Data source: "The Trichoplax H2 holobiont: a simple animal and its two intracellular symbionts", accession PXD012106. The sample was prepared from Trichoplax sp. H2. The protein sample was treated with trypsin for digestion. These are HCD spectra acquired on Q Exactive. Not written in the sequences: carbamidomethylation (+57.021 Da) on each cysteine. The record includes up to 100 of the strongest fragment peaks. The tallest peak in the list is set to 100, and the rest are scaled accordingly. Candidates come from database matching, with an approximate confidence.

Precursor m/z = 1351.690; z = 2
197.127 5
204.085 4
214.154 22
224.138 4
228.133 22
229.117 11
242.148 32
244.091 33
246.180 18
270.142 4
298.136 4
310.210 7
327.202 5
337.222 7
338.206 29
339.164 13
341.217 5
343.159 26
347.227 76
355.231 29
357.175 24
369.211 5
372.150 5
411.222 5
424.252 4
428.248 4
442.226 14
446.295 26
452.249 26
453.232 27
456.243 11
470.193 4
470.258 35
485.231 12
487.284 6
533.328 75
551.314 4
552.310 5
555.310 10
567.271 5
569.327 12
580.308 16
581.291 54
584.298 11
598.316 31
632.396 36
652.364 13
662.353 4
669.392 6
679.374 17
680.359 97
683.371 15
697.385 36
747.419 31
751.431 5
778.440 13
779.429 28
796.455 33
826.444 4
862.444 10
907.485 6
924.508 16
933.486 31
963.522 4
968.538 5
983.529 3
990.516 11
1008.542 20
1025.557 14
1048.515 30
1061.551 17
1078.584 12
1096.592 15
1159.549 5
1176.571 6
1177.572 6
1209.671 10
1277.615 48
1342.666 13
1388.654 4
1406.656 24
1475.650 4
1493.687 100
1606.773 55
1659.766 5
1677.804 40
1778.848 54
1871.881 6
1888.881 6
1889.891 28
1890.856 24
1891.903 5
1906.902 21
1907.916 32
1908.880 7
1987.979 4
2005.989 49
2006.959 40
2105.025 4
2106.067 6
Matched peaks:
- y2 +VK, 246.180
- y3 +T, 347.227
- y4 +V, 446.295
- y5 +S, 533.328
- y6 +V, 632.396
- y7 +D, 747.419
- y8 +D, 862.444
- y9 +A, 933.486
- y10 +D, 1048.515
- y11 +Q, 1176.571
- y12 +T, 1277.615
- y13 +E, 1406.656
- y14 +S, 1493.687
- y15 +L, 1606.773
- y16 +A, 1677.804
- y17 +T, 1778.848
- y18 +Q, 1906.902
- y19 +V, 2005.989
- y20 +V, 2105.025
- b2 +QL, 242.148
- b3 +I, 355.231
- b4 +D, 470.258
- b5 +Q, 598.316
- b6 +V, 697.385
- b7 +V, 796.455
- b8 +Q, 924.508
- b9 +T, 1025.557
- b10 +A, 1096.592
- b11 +L, 1209.671
- y11-NH3, 1159.549
- y13-H2O, 1388.654
- y18-H2O, 1888.881
- y18-NH3, 1889.891
- y19-H2O, 1987.979
- b2-H2O, 224.138
- b3-H2O, 337.222
- b3-NH3, 338.206
- b4-H2O, 452.249
- b4-NH3, 453.232
- b5-H2O, 580.308
- b5-NH3, 581.291
- b6-H2O, 679.374
- b6-NH3, 680.359
- b7-H2O, 778.440
- b7-NH3, 779.429
- b8-NH3, 907.485
- b9-NH3, 1008.542
- b10-H2O, 1078.584
- a2, 214.154
- a6, 669.392
- precursor-H2O^2, 1342.666
- internal-QV, 228.133
- internal-ID, 229.117
- internal-DQ, 244.091
- internal-QVV, 327.202
- internal-DQV, 343.159
- internal-IDQ, 357.175
- internal-VVQT, 428.248
- internal-DQVV, 442.226
- internal-IDQV, 456.243
- y11 isotope, 1177.572
- y18 isotope, 1907.916
Hits:
1) QLIDQVVQTALSETQDADDVSVTVK, confident, 99%
PTMs: none | Elemental formula: C114H192N30O45 | Bond coverage: 22 of 24 | Neutral mass: 2701.365 Da